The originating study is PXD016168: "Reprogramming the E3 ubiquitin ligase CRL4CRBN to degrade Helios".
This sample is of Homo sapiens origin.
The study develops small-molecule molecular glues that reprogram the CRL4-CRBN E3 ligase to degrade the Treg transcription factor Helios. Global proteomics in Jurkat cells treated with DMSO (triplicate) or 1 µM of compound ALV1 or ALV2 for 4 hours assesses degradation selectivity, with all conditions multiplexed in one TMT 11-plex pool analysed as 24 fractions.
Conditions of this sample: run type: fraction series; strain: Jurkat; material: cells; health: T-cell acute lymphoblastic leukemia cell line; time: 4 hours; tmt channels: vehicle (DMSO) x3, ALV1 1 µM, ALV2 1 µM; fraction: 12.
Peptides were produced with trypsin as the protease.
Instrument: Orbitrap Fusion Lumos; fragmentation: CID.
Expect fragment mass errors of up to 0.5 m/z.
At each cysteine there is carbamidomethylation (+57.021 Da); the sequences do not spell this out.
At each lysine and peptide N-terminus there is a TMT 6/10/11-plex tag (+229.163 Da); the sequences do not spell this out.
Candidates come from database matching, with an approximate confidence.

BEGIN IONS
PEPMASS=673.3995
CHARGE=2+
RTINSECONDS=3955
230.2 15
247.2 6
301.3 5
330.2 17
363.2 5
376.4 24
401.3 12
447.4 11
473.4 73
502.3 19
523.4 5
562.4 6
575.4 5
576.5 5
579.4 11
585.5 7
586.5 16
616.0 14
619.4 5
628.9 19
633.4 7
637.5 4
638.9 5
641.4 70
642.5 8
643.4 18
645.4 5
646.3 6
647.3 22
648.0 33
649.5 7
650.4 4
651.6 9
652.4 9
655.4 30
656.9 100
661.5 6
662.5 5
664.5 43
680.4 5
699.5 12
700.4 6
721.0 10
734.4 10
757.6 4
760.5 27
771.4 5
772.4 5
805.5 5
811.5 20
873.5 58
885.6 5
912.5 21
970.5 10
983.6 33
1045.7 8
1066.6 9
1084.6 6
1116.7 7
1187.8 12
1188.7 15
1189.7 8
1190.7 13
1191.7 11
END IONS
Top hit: ACGEIIPK
Conf.: confident
Monoisotopic mass: 1344.7841 Da | Precursor mass error: +0.3 ppm | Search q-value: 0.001 | Measured neutral mass: 1344.784 Da | Order not fixed by the main ion series: G3-E4
Ions assigned:
473.4	y2
873.5	b6
664.5	prec-H2O++
760.5	b5
376.4	y1
647.3	b4
811.5	y5-NH3
586.5	y3
699.5	y4
970.5	b7
1045.7	y7
700.4	y4 13C
301.3	b1
885.6	y6
619.4	a4
523.4	y7++